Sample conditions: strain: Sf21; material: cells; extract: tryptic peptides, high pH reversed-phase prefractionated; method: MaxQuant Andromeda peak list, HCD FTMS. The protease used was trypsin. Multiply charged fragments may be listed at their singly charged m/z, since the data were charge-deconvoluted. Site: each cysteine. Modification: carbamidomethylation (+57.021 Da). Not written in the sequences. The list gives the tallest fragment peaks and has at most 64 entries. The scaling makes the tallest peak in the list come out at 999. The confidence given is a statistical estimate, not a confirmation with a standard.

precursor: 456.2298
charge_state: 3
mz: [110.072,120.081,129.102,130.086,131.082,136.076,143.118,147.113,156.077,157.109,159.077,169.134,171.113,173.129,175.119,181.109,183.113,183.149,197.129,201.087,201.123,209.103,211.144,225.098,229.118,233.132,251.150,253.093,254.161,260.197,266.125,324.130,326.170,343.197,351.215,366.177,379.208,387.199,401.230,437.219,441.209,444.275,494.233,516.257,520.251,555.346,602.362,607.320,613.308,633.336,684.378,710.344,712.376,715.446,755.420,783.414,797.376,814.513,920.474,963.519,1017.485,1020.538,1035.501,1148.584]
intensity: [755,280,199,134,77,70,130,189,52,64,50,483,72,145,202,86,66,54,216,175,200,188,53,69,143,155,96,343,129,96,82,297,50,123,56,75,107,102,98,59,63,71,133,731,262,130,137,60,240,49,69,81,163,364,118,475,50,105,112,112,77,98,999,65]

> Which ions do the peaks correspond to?
* 254.16 = b2
* 401.23 = b3
* 516.26 = b4
* 613.31 = b5
* 712.38 = b6
* 783.41 = b7
* 920.47 = b8
* 1035.50 = b9
* 1148.58 = b10
* 201.09 = y2-H2O
* 1017.49 = b9-H2O
* 684.38 = a6
* 755.42 = a7
* 324.13 = internal-AHD
* 366.18 = internal-HDL
* 520.25 = internal-PVAHD
* 633.34 = internal-PVAHDL
* 110.07 = Imm-H
* 120.08 = Imm-F

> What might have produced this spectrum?
RPFDPVAHDLEA [99%]